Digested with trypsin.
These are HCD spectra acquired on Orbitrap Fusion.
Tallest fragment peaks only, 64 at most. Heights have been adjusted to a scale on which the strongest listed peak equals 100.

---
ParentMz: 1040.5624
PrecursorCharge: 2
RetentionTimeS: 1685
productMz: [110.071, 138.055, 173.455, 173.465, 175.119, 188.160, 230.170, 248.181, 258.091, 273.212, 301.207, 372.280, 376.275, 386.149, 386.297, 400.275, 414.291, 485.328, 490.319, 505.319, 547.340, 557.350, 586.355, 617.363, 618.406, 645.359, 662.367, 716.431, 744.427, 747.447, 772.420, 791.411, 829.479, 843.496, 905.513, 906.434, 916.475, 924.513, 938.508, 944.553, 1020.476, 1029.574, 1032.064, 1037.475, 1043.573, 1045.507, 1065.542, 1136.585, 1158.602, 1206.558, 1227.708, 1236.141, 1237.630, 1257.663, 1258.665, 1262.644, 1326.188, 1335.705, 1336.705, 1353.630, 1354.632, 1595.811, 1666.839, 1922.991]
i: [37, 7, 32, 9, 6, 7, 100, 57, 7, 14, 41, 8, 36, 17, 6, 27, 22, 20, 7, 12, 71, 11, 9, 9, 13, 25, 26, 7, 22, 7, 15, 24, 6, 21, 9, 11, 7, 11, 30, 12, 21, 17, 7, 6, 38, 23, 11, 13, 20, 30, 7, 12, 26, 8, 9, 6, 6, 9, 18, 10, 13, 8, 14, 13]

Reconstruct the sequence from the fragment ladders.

The precursor is at m/z 1040.5624, its charge is 2+, and its neutral mass is 2079.110 Da.

In the y series, reading runs from the C-terminus and begins at water plus a proton (19.018):
y1 376.275: +357.257 = K(+229.16)
y2 505.319: +129.044 = E
y3 618.406: +113.087 = L/I
y4 747.447: +129.041 = E
y6 905.513: +158.066 = a gap, perhaps A + S, or G + T
y7 1065.542: +160.029 = C(+57.02)
y8 1136.585: +71.043 = A
y9 1237.630: +101.045 = T
y10 1336.705: +99.075 = V
y12 1595.811: +259.106 = a gap, perhaps C(+57.02) + V, or M + Q
y13 1666.839: +71.028 = A
Going from the last y ion to the whole peptide (MH+): 413.28 = a gap, perhaps A + L/I, after taking off the terminal +229.16

b series, N-terminal end first, starting from the mass of a proton (1.007):
b1 301.207: +300.200 = A with the terminal +229.16
b2 414.291: +113.084 = L/I
b3 485.328: +71.037 = A
b4 645.359: +160.031 = C(+57.02)
b5 744.427: +99.068 = V
b6 843.496: +99.069 = V
b7 944.553: +101.057 = T
b 1262.644: +318.091 = a gap, left open

b 1262.644 plus y 905.513 differs from the neutral mass plus two protons by 87.03 = S
b 1262.644 plus y 747.447 differs from the neutral mass plus two protons by 71.03 = A

The matched peptide reads (tmt)-AIAC(cam)VVTAC(cam)SAELEK(tmt) and has a calculated mass of 2079.111 Da. The ladders do not distinguish L from I.

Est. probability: 0.99
Peak annotations: 230.170: tag ion, 273.212: a_1+, 301.207: b_1+, 376.275: y_1+, 386.297: a_2+, 414.291: b_2+, 485.328: b_3+, 505.319: y_2+, 617.363: a_4+, 618.406: y_3+, 645.359: b_4+, 716.431: a_5+, 744.427: b_5+, 747.447: y_4+, 843.496: b_6+, 905.513: y_6+, 944.553: b_7+, 1065.542: y_7+, 1136.585: y_8+, 1237.630: y_9+, 1262.644: b_10+, 1336.705: y_10+, 1595.811: y_12+, 1666.839: y_13+